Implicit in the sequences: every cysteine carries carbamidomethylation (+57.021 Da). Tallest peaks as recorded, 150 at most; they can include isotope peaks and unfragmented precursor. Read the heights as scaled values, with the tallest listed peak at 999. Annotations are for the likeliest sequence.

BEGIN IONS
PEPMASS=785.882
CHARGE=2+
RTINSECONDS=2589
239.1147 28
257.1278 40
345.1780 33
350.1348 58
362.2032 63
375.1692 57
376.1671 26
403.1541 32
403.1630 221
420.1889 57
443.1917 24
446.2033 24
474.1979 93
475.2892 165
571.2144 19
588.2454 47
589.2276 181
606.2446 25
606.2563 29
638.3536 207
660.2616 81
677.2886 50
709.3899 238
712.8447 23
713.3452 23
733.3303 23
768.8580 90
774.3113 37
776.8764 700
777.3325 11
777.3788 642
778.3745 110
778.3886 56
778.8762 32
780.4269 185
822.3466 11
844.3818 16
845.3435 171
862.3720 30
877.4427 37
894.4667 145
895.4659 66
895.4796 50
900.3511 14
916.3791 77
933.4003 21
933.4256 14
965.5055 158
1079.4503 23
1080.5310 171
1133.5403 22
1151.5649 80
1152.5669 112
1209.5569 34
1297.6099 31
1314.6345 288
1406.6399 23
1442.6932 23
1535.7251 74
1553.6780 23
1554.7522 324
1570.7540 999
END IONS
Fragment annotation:
y3 +QSK: 362.2032
y4 +L: 475.2892
y5 +Y: 638.3536
y6 +A: 709.3899
y7 +A: 780.4269
y8 +N: 894.4667
y9 +A: 965.5055
y10 +D: 1080.5310
y11 +A: 1151.5649
y12 +Y: 1314.6345
y13 +Q: 1442.6932
b2 +QQ: 257.1278
b3 +Y: 420.1889
b5 +AD: 606.2563
b6 +A: 677.2886
b8 +NA: 862.3720
b9 +A: 933.4003
b11 +YL: 1209.5569
y3-NH3: 345.1780
y8-NH3: 877.4427
y12-NH3: 1297.6099
y13-H2O^2: 712.8447
y13-NH3^2: 713.3452
b2-H2O: 239.1147
b3-NH3: 403.1630
b4-NH3: 474.1979
b5-H2O: 588.2454
b5-NH3: 589.2276
b6-NH3: 660.2616
b7-NH3: 774.3113
b8-NH3: 845.3435
b9-NH3: 916.3791
b10-NH3: 1079.4503
b13-H2O: 1406.6399
precursor-H2O^2: 776.8764
precursor: 1570.7540
int(YAD): 350.1348
precursor-H2O^2+i: 777.3788
y8+i: 895.4659
y11+i: 1152.5669
Assignment: QQYADANAAYLQSK
Confidence in the match: confident, 99%
PTMs: none
Molecular formula: C68H103N19O24
Monoisotopic mass: 1569.7423 Da
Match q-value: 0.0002
Measured neutral mass: 1569.749 Da
Order not fixed by the main ion series: Q12-K14

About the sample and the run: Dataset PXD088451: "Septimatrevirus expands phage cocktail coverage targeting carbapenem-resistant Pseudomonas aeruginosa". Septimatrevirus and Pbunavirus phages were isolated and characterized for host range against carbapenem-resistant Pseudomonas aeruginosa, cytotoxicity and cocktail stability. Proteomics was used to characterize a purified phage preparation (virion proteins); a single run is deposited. Proteins were cut into peptides with trypsin. Instrument used: timsTOF HT.